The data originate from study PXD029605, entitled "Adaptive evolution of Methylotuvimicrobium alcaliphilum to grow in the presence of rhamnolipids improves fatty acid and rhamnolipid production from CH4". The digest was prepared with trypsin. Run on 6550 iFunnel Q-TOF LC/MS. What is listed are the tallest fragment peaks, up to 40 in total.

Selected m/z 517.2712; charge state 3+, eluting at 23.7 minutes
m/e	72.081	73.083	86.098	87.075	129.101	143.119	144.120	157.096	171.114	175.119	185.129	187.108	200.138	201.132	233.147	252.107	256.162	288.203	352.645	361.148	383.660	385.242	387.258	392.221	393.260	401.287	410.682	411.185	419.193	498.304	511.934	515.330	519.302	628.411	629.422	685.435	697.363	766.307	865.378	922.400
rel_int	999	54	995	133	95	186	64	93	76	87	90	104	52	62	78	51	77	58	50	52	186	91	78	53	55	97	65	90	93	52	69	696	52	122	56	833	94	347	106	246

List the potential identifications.
GVNHDQDVGINILR - 0.99

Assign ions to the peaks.
y1 175.119, y2 288.203, y3 401.287, y4 515.330, y5 628.411, y6 685.435, y12++ 697.363, b2 157.096, b7 766.307, b7++ 383.660, b8 865.378, b9 922.400, y4-NH3 498.304, a2 129.101, internal-GI-CO 143.119, internal-GI 171.114, internal-NH 252.107, V immonium 72.081, L/I immonium 86.098